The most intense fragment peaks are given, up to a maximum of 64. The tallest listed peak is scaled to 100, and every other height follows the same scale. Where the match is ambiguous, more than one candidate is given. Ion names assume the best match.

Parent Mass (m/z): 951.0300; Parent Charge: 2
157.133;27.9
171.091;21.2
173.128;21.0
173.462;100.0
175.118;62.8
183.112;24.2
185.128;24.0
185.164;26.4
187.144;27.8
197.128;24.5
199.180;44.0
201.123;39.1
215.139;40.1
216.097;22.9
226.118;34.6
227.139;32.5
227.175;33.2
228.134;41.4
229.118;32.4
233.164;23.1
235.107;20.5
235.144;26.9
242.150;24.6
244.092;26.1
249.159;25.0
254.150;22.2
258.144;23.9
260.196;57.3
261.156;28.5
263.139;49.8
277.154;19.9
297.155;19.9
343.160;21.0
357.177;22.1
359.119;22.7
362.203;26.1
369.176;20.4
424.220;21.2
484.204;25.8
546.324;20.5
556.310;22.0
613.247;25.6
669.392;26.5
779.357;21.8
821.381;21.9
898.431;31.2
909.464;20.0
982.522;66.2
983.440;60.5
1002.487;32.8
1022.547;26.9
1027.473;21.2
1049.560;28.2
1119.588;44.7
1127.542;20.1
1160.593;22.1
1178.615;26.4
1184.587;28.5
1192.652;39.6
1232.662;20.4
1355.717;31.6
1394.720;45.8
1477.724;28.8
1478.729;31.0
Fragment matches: 199.18 a2, 227.18 b2, 260.20 y2, 556.31 b5, 669.39 b6, 982.52 y8, 1119.59 y9, 1232.66 y10
Peptide: LLSQNLIHPAYDYILK, probability 90%
Mods: none; Mass error: -0.2 ppm; Matched intensity: 16%; Bond coverage: 6 of 15; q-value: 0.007; Measured neutral mass: 1900.045 Da; Residues the ladder does not order: S3-N5, P9-I14, L15-K16

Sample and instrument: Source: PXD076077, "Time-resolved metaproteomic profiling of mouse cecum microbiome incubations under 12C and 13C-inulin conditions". Proteolysis was carried out with trypsin. Instrument used: Orbitrap Fusion. Fragmentation used: HCD.